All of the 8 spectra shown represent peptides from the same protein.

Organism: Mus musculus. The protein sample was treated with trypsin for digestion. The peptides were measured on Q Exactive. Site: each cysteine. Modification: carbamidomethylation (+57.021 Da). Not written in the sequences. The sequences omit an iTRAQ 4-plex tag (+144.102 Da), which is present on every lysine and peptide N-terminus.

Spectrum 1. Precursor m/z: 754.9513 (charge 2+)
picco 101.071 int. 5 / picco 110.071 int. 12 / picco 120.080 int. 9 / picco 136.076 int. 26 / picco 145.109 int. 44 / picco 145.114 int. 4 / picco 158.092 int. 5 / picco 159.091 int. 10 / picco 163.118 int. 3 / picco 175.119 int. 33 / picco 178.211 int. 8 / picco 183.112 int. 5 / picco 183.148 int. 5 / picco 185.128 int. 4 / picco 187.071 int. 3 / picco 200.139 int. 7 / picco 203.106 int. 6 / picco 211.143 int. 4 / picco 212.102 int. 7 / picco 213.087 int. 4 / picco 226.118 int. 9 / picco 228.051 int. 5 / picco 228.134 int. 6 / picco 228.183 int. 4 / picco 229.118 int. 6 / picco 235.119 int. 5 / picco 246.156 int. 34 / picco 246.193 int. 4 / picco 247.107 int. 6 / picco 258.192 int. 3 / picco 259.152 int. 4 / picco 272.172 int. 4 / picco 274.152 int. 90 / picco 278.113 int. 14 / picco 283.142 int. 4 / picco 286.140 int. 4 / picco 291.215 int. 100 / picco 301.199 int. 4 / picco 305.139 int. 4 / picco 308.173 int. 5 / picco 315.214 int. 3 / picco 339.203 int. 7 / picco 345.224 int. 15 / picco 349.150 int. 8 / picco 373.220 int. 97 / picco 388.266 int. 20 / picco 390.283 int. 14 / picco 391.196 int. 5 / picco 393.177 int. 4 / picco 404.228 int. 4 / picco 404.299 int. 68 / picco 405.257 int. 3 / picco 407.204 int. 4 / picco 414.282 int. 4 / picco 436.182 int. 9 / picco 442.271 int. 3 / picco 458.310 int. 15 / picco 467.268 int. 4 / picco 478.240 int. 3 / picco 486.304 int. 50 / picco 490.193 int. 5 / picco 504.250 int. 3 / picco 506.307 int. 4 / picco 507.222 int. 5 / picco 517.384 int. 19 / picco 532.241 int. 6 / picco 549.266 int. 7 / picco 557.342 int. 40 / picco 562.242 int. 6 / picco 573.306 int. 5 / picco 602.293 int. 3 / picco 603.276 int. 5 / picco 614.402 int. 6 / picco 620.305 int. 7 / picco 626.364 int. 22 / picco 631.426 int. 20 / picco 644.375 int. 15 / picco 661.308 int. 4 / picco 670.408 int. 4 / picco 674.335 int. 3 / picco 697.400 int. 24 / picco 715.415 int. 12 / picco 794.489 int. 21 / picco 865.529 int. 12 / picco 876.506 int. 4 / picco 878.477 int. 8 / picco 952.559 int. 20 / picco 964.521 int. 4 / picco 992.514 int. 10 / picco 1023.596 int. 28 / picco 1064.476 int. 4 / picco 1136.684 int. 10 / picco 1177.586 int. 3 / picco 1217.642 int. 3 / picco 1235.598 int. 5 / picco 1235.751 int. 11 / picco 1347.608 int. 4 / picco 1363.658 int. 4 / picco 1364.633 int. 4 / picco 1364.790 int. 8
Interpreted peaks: 136.076 [imm Y]; 145.109 [cleaved tag]; 185.128 [internal IA]; 200.139 [internal NI-CO]; 228.134 [internal NI]; 246.156 [a1]; 274.152 [b1]; 278.113 [internal YN]; 291.215 [y1]; 345.224 [a2]; 349.150 [internal AYN]; 373.220 [b2]; 391.196 [internal YNI]; 393.177 [internal ASAY]; 404.299 [y2]; 436.182 [internal SAYN]; 458.310 [a3]; 486.304 [b3]; 517.384 [y3]; 557.342 [b4]; 614.402 [y4-NH3]; 626.364 [b5-H2O]; 631.426 [y4]; 644.375 [b5]; 697.400 [b6-H2O]; 715.415 [b6]; 794.489 [y5]; 865.529 [y6]; 878.477 [b7]; 952.559 [y7]; 964.521 [a8]; 992.514 [b8]; 1023.596 [y8]; 1136.684 [y9]; 1235.751 [y10]
Proposed peptide: EVIASAYNIIK
Match confidence: 0.99

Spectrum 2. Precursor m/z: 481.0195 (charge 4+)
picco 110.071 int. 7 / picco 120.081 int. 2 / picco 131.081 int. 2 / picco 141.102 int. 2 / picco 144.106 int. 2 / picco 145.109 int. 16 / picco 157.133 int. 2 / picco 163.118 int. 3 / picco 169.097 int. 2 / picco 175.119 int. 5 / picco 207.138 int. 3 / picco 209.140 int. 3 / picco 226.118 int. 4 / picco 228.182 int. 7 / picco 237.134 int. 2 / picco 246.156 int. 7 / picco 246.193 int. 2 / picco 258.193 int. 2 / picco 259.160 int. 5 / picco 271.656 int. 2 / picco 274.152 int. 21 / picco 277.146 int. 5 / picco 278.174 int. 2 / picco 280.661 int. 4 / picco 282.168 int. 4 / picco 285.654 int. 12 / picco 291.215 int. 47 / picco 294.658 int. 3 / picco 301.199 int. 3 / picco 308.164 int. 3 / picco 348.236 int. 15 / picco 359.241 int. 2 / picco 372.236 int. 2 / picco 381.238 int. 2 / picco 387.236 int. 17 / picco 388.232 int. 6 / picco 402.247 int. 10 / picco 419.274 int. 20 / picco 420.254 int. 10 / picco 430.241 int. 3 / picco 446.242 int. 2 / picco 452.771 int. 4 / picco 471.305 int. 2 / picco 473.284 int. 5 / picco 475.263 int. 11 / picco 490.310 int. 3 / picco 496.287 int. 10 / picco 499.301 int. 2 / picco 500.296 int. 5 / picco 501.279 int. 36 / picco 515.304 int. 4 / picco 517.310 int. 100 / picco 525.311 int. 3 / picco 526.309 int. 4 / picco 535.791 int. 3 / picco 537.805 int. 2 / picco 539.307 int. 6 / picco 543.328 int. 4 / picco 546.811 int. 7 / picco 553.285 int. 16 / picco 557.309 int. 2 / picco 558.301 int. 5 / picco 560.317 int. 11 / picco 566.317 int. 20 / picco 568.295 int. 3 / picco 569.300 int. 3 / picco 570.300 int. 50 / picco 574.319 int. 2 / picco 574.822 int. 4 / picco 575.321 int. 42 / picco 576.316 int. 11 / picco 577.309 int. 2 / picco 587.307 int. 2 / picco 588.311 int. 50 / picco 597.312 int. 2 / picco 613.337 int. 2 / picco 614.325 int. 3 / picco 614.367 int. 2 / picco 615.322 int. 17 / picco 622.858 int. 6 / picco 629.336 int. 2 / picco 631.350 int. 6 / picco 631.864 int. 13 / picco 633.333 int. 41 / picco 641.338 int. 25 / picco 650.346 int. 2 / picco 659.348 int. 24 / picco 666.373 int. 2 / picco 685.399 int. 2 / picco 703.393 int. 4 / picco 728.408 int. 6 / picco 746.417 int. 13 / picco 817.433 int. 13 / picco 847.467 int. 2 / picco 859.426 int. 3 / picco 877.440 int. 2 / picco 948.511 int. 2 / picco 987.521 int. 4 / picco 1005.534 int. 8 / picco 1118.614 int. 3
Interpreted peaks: 145.109 [cleaved tag]; 246.156 [a1]; 259.160 [y3 2+]; 274.152 [b1]; 291.215 [y1]; 359.241 [a2]; 387.236 [b2]; 388.232 [internal KD]; 402.247 [y2-H2O]; 420.254 [y2]; 452.771 [y5 2+]; 473.284 [a3]; 475.263 [internal SKD]; 496.287 [y6 2+]; 499.301 [y3-H2O]; 501.279 [b3]; 517.310 [y3]; 537.805 [y7-H2O 2+]; 546.811 [y7 2+]; 560.317 [a4]; 566.317 [y8-H2O 2+]; 570.300 [b4-H2O]; 575.321 [y8 2+]; 588.311 [b4]; 614.325 [y4-H2O]; 622.858 [y9-H2O 2+]; 631.350 [a5]; 631.864 [y9 2+]; 641.338 [b5-H2O]; 659.348 [b5]
Proposed peptide: ELNSAIGTSKDPEK
Match confidence: 0.99

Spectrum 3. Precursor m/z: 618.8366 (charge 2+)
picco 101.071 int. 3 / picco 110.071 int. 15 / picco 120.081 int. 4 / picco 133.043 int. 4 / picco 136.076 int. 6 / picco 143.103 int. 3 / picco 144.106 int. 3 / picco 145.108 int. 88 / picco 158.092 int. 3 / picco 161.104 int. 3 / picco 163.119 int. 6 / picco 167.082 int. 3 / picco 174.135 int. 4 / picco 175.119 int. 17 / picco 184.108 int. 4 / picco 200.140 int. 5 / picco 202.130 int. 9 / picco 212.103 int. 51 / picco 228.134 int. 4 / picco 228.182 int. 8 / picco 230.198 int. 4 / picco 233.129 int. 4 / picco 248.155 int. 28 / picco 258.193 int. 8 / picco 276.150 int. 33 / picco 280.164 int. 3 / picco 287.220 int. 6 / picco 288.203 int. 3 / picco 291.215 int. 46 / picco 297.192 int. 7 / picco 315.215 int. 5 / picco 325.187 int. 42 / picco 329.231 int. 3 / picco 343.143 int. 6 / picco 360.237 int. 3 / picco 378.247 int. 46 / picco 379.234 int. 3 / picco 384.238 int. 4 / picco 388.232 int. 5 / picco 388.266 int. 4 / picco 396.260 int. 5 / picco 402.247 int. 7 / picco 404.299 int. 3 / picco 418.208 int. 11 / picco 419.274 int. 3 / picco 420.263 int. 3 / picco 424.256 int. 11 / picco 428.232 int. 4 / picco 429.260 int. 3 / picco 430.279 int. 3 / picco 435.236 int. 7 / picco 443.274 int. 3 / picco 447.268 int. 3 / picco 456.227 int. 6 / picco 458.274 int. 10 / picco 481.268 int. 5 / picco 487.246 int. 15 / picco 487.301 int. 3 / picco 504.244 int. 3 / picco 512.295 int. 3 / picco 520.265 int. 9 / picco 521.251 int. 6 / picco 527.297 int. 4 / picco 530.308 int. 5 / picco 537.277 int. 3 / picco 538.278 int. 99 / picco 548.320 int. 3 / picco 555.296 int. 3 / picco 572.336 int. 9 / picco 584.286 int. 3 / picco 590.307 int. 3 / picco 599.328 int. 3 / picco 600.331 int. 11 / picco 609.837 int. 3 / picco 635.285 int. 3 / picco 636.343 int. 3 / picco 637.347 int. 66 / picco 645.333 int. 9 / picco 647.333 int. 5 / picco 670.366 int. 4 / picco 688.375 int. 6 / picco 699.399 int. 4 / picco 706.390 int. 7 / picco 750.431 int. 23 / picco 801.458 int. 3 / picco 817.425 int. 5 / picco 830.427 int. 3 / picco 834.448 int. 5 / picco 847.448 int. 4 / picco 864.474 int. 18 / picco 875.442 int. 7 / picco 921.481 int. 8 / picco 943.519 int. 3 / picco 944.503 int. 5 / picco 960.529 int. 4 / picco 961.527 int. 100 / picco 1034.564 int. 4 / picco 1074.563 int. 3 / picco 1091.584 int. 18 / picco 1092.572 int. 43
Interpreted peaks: 133.043 [imm C(cam)]; 145.108 [cleaved tag]; 184.108 [internal PN-CO]; 200.140 [internal NI-CO]; 212.103 [internal PN]; 228.134 [internal NI]; 248.155 [a1]; 276.150 [b1]; 291.215 [y1]; 325.187 [internal PNI]; 360.237 [y2-H2O]; 378.247 [y2]; 424.256 [internal PNIV]; 481.268 [y7 2+]; 487.246 [b3]; 520.265 [y3-H2O]; 521.251 [y3-NH3]; 538.278 [y3]; 572.336 [a4]; 584.286 [internal PNIVC]; 600.331 [b4]; 609.837 [p-H2O 2+]; 637.347 [y4]; 699.399 [b5]; 750.431 [y5]; 847.448 [y6-NH3]; 864.474 [y6]; 943.519 [y7-H2O]; 944.503 [y7-NH3]; 961.527 [y7]
Proposed peptide: MPNIVCSK
Match confidence: 0.99

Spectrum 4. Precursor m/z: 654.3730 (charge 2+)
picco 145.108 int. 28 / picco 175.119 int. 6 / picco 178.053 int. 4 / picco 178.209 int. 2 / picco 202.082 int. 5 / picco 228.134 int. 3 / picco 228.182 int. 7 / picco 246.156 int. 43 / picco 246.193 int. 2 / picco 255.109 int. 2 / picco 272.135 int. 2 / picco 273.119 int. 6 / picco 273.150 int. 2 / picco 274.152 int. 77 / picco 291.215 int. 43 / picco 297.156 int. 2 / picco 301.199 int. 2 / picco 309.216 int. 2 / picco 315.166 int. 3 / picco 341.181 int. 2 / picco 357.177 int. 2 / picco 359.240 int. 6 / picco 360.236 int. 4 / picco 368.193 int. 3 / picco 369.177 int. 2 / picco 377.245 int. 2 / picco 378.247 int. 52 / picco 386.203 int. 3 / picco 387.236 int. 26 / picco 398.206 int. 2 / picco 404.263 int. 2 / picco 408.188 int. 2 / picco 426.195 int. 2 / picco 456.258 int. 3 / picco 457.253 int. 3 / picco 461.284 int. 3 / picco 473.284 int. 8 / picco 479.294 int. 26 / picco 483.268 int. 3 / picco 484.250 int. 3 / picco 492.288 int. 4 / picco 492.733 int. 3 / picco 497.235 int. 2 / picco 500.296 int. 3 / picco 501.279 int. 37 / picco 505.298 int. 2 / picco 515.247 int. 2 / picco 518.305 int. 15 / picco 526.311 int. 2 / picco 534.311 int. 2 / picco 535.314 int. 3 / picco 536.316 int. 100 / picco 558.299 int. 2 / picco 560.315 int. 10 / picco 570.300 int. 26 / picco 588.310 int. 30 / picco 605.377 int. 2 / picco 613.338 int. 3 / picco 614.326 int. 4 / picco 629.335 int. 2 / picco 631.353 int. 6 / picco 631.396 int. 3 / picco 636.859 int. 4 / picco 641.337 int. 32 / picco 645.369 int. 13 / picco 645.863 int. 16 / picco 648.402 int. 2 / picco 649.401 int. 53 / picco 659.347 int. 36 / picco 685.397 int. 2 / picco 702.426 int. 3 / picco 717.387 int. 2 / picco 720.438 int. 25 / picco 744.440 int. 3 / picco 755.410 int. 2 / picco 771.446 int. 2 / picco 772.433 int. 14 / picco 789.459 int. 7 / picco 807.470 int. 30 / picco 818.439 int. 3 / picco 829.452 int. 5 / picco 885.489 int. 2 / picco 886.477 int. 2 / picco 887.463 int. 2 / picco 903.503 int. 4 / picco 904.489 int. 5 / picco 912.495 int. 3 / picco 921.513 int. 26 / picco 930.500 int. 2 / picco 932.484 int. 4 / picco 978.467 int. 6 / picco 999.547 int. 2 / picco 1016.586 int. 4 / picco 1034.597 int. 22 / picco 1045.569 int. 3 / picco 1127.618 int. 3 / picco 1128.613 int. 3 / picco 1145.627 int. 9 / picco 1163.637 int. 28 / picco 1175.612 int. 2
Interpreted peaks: 145.108 [cleaved tag]; 202.082 [internal NS]; 228.134 [internal LN]; 246.156 [a1]; 255.109 [internal NSA-H2O]; 273.119 [internal NSA]; 274.152 [b1]; 291.215 [y1]; 297.156 [internal LNS-H2O]; 315.166 [internal LNS]; 359.240 [a2]; 360.236 [y2-H2O]; 378.247 [y2]; 386.203 [internal LNSA]; 387.236 [b2]; 461.284 [y3-H2O]; 473.284 [a3]; 479.294 [y3]; 483.268 [b3-H2O]; 484.250 [b3-NH3]; 501.279 [b3]; 518.305 [y4-H2O]; 536.316 [y4]; 560.315 [a4]; 570.300 [b4-H2O]; 588.310 [b4]; 631.353 [a5]; 631.396 [y5-H2O]; 641.337 [b5-H2O]; 645.369 [p-H2O 2+]; 645.863 [p-NH3 2+]; 649.401 [y5]; 659.347 [b5]; 702.426 [y6-H2O]; 720.438 [y6]; 744.440 [a6]; 755.410 [b6-NH3]; 772.433 [b6]; 789.459 [y7-H2O]; 807.470 [y7]; 829.452 [b7]; 903.503 [y8-H2O]; 904.489 [y8-NH3]; 912.495 [b8-H2O]; 921.513 [y8]; 930.500 [b8]; 1016.586 [y9-H2O]; 1034.597 [y9]
Proposed peptide: ELNSAIGTSK
Match confidence: 0.99

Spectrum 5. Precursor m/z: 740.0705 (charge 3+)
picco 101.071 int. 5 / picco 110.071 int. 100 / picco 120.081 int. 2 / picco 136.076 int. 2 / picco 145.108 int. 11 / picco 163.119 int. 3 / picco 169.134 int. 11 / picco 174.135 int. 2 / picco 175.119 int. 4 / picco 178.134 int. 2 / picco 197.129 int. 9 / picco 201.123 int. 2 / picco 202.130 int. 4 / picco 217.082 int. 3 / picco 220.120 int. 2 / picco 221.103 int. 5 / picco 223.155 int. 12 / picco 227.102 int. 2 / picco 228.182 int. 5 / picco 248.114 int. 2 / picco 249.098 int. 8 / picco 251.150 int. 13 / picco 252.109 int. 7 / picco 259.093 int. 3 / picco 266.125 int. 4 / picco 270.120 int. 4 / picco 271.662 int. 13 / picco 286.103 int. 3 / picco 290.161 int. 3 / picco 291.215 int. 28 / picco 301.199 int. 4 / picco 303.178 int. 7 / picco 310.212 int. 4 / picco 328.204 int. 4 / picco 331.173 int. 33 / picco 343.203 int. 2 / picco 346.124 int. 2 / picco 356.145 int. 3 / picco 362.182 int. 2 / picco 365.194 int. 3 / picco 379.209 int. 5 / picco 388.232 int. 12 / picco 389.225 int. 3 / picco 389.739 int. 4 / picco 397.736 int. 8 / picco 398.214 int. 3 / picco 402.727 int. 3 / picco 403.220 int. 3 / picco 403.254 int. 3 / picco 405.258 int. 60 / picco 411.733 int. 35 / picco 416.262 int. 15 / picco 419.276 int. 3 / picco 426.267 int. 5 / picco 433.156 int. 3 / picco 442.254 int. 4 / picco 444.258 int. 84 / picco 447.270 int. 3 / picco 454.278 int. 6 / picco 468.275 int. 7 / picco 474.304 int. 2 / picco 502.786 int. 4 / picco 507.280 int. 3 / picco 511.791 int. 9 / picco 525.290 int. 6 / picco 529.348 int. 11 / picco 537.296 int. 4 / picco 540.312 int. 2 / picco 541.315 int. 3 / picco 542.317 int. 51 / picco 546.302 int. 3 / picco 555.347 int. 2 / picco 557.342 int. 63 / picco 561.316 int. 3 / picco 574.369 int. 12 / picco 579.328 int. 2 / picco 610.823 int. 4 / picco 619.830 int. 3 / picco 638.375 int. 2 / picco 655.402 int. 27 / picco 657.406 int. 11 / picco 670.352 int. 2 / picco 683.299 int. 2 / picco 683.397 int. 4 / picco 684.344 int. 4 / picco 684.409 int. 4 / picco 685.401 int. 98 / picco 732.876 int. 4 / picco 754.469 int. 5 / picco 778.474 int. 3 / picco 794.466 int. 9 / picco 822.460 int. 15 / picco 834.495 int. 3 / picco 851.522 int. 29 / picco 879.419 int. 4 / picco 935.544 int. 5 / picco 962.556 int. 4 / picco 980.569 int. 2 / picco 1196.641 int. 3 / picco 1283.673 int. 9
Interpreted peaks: 101.071 [imm Q]; 110.071 [imm H]; 145.108 [cleaved tag]; 169.134 [internal PV-CO]; 174.135 [a1]; 197.129 [internal PV]; 201.123 [internal IS]; 202.130 [b1]; 217.082 [internal SE]; 223.155 [internal HI-CO]; 227.102 [internal EP]; 251.150 [internal HI]; 252.109 [internal HN]; 259.093 [internal EE]; 266.125 [internal QH]; 271.662 [y3 2+]; 291.215 [y1]; 303.178 [a2]; 310.212 [internal PVL]; 328.204 [y4 2+]; 331.173 [b2]; 346.124 [internal SEE]; 356.145 [internal EEP]; 365.194 [internal LHN]; 379.209 [internal IQH]; 388.232 [y2-NH3]; 402.727 [b6-H2O 2+]; 403.220 [b6-NH3 2+]; 405.258 [y2]; 411.733 [b6 2+]; 416.262 [a3]; 426.267 [y6 2+]; 433.156 [internal SSEE]; 444.258 [b3]; 447.270 [internal PVLH]; 468.275 [b7 2+]; 502.786 [b8-H2O 2+]; 511.791 [b8 2+]; 525.290 [y3-NH3]; 529.348 [a4]; 542.317 [y3]; 546.302 [b9-H2O 2+]; 557.342 [b4]; 561.316 [internal PVLHN]; 610.823 [b10-H2O 2+]; 619.830 [b10 2+]; 638.375 [y4-NH3]; 655.402 [y4]; 657.406 [a5]; 684.344 [b11 2+]; 685.401 [b5]; 732.876 [b12 2+]; 754.469 [y5]; 794.466 [a6]; 822.460 [b6]; 834.495 [y6-NH3]; 851.522 [y6]; 935.544 [b7]; 962.556 [y7-H2O]; 980.569 [y7]; 1196.641 [y9]; 1283.673 [y10]
Proposed peptide: GELIQHISSEEPVLHNK
Match confidence: 0.99

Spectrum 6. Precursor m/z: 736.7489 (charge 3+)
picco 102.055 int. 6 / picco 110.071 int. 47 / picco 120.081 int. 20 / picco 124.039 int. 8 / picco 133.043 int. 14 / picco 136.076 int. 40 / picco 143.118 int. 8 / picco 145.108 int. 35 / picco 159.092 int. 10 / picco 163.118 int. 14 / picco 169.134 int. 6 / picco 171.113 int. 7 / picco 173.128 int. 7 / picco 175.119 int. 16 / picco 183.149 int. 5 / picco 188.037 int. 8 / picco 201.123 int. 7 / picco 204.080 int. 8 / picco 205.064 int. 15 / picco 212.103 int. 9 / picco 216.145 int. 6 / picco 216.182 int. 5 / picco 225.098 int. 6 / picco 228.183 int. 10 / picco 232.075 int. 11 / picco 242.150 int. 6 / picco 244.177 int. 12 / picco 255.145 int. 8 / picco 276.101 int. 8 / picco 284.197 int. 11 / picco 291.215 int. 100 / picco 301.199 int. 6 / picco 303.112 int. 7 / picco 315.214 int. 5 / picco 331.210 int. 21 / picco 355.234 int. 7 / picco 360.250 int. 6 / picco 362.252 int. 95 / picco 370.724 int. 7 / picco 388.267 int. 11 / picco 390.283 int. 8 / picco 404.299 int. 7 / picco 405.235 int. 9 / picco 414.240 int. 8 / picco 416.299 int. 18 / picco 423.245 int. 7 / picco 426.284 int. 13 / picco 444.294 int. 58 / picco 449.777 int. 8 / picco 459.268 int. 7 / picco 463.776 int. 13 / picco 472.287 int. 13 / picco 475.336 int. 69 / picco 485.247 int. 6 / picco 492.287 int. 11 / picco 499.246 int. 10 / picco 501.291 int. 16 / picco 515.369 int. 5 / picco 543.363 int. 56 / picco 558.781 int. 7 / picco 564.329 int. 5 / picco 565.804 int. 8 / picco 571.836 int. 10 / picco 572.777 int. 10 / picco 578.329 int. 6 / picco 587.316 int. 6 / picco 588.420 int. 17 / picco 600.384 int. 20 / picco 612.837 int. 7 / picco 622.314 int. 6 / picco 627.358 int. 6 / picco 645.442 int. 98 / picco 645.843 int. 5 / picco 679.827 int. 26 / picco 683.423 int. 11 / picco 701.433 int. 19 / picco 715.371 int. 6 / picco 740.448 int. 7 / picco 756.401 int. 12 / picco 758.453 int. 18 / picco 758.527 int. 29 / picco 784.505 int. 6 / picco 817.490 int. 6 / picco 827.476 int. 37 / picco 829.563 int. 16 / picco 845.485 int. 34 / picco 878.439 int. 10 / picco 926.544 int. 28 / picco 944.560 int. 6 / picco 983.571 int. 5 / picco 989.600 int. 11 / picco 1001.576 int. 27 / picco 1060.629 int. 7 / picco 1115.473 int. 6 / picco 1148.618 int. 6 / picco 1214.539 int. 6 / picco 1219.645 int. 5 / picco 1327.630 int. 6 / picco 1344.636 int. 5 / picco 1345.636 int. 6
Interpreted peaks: 133.043 [imm C(cam)]; 143.118 [internal IG-CO]; 145.108 [cleaved tag]; 171.113 [internal IG]; 173.128 [internal SI-CO]; 201.123 [internal SI]; 204.080 [internal AC-CO]; 205.064 [internal GM[+15.9949]]; 216.182 [a1]; 232.075 [internal AC]; 242.150 [internal AIG]; 244.177 [b1]; 276.101 [internal GM[+15.9949]A]; 284.197 [internal IGI]; 291.215 [y1]; 303.112 [internal ACA]; 331.210 [b2]; 355.234 [internal AIGI]; 362.252 [y2]; 416.299 [a3]; 426.284 [b3-H2O]; 444.294 [b3]; 475.336 [y3]; 515.369 [a4]; 543.363 [b4]; 588.420 [y4]; 600.384 [b5]; 645.442 [y5]; 683.423 [b6-H2O]; 701.433 [b6]; 740.448 [b7-H2O]; 758.453 [b7]; 758.527 [y6]; 817.490 [a8]; 827.476 [b8-H2O]; 829.563 [y7]; 845.485 [b8]; 926.544 [b9-H2O]; 944.560 [b9]; 983.571 [b10-H2O]; 989.600 [y8]; 1001.576 [b10]; 1060.629 [y9]; 1148.618 [b11]; 1219.645 [b12]
Proposed peptide: VSIVGTGSVGM[+15.9949]ACAIGIIAK
Match confidence: 0.99

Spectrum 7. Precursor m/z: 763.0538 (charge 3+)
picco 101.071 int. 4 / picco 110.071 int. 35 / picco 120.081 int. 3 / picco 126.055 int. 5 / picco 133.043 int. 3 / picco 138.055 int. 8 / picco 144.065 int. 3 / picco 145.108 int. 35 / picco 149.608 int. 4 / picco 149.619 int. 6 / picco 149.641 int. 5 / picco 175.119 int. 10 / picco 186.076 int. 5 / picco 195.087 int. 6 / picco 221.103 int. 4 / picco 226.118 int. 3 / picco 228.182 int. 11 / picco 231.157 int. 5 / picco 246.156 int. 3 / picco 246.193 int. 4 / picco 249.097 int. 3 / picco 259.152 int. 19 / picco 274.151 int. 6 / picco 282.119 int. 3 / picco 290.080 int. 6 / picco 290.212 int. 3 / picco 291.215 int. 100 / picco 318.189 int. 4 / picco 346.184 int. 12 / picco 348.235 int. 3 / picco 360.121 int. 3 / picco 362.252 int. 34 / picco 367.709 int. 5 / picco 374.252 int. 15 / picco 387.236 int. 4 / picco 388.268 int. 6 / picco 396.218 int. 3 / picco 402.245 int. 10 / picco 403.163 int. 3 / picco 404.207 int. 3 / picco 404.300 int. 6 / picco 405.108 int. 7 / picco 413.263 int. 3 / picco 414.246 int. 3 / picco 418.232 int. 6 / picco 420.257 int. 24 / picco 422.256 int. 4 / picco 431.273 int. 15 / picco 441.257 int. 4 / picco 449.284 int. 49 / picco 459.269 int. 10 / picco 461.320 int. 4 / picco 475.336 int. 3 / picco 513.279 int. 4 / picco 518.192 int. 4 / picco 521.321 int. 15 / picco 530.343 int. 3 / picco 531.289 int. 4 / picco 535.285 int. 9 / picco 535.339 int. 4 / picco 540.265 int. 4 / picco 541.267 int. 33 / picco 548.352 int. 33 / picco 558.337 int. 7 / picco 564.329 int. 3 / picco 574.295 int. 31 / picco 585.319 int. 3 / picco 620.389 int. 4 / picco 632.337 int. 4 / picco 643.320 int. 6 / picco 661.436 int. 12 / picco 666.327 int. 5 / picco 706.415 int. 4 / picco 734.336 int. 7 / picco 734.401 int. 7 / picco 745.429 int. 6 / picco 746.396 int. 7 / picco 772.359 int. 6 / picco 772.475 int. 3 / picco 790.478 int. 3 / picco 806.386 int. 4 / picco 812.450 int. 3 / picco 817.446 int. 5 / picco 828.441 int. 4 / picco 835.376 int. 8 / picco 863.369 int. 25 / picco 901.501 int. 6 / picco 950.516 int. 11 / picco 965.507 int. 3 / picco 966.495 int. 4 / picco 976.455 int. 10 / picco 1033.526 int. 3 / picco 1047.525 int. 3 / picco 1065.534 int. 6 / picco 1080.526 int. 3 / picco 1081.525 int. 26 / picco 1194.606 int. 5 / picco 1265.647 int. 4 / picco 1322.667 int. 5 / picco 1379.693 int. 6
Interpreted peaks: 101.071 [imm Q]; 110.071 [imm H]; 120.081 [imm F]; 145.108 [cleaved tag]; 282.119 [internal HGS]; 291.215 [y1]; 367.709 [b4 2+]; 374.252 [y2-CH4SO]; 418.232 [b5 2+]; 441.257 [internal KGE-H2O]; 459.269 [internal KGE]; 521.321 [y3-CH4SO]; 541.267 [b7 2+]; 548.352 [b2]; 585.319 [y3]; 620.389 [y4-CH4SO]; 817.446 [b5-H2O]; 828.441 [y6]; 901.501 [y7-CH4SO]; 965.507 [y7]; 966.495 [b6]; 1081.525 [b7]; 1194.606 [b8]; 1322.667 [b9]
Proposed peptide: MKGETMDLQHGSVFM[+15.9949]K
Match confidence: 0.99

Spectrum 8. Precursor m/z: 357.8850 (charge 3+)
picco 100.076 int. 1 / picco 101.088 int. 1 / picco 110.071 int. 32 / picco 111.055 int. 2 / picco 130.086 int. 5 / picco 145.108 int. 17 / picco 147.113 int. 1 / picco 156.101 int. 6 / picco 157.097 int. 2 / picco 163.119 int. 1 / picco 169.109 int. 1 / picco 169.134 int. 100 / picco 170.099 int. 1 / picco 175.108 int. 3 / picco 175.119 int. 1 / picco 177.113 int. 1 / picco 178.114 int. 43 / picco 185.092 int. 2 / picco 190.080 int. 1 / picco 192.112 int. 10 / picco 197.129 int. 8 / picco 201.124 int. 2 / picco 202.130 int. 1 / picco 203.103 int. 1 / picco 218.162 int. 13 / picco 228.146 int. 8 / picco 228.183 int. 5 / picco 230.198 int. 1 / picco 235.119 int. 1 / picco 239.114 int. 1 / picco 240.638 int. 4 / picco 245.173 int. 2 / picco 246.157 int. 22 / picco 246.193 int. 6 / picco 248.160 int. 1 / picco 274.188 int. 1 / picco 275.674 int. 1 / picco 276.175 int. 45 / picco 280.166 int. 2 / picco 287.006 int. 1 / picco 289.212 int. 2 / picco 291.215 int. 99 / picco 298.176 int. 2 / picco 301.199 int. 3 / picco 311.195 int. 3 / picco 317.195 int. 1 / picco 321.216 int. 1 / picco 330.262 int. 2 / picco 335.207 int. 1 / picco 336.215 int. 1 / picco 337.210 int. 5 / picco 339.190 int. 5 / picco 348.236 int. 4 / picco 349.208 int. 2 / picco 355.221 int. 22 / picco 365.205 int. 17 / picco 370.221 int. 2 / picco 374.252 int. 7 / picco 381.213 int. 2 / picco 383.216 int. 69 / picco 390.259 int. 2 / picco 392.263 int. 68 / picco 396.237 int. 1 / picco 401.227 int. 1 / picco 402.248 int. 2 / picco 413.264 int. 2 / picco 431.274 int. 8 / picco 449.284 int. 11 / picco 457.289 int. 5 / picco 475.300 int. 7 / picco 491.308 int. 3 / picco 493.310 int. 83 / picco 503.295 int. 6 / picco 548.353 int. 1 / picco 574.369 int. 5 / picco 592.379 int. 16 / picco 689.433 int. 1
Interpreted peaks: 110.071 [imm H]; 145.108 [cleaved tag]; 169.134 [internal PV-CO]; 175.108 [internal TT-CO]; 185.092 [internal TT-H2O]; 192.112 [b2 2+]; 197.129 [internal PV]; 201.124 [internal VT]; 203.103 [internal TT]; 218.162 [a1]; 235.119 [internal HP]; 240.638 [b3 2+]; 246.157 [b1]; 274.188 [y1-NH3]; 280.166 [internal PVT-H2O]; 291.215 [y1]; 298.176 [internal PVT]; 336.215 [y5-H2O 2+]; 355.221 [a2]; 365.205 [b2-H2O]; 374.252 [y2-H2O]; 383.216 [b2]; 392.263 [y2]; 475.300 [y3-H2O]; 493.310 [y3]; 574.369 [y4-H2O]; 592.379 [y4]; 689.433 [y5]
Proposed peptide: THPVTTK
Match confidence: 0.99

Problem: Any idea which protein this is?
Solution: L-lactate dehydrogenase (Ldhal6b, Q8BVP2).

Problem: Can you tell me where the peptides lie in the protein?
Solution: GELIQHISSEEPVLHNK (56-72), VSIVGTGSVGMACAIGIIAK (73-92), MKGETMDLQHGSVFMK (108-123), MPNIVCSK (124-131), ELNSAIGTSK (263-272), ELNSAIGTSKDPEK (263-276), EVIASAYNIIK (283-293), THPVTTK (320-326).

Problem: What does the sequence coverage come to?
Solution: That is 93 of 382 residues, so 24%.